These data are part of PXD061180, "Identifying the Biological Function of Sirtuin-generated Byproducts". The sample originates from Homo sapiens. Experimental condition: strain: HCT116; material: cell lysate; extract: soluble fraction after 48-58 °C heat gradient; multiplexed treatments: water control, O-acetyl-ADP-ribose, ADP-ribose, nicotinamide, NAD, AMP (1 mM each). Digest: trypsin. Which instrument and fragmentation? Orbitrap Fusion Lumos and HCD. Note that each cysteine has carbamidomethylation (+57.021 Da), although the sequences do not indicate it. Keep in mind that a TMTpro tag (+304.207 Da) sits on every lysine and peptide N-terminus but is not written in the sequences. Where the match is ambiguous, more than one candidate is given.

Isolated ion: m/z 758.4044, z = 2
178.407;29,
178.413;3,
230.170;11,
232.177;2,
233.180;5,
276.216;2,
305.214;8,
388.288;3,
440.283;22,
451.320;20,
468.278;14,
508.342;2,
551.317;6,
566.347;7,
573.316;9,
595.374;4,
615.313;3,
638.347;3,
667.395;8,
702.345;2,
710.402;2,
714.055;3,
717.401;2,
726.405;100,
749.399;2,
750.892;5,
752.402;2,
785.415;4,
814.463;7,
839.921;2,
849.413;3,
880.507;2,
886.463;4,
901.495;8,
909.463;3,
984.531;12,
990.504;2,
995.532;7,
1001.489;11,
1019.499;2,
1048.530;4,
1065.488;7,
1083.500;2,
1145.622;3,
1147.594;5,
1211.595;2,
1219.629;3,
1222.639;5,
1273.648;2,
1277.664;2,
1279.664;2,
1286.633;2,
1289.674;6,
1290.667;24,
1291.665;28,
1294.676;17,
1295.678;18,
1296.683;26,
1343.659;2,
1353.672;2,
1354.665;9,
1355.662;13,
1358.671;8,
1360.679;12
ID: YM(ox)SFTDK
Confidence: firm, 99%
Molecular formula: C56[13C]14H108N10[15N]4O20S; Calculated mass: 1514.7936 Da; Precursor mass error: +0.4 ppm; Explained intensity: 47%; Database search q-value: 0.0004; Protein: Serine/threonine-protein kinase PAK 1 (PAK1, Q13153); Protein positions: 142-148; Protein's organism: Homo sapiens; Neutral mass: 1514.794 Da; Order not fixed by the main ion series: none
Fragment assignments: 451.32 is y1, 566.35 is y2, 667.40 is y3, 814.46 is y4, 901.50 is y5, 1048.53 is y6, 468.28 is b1, 615.31 is b2, 702.35 is b3, 849.41 is b4, 1065.49 is b6, 984.53 is y6-CH4SO, 551.32 is b2-CH4SO, 638.35 is b3-CH4SO, 785.42 is b4-CH4SO, 886.46 is b5-CH4SO, 1001.49 is b6-CH4SO, 440.28 is a1, 726.41 is prec-CH4SO++, 749.40 is prec-H2O++, 305.21 is cleaved tag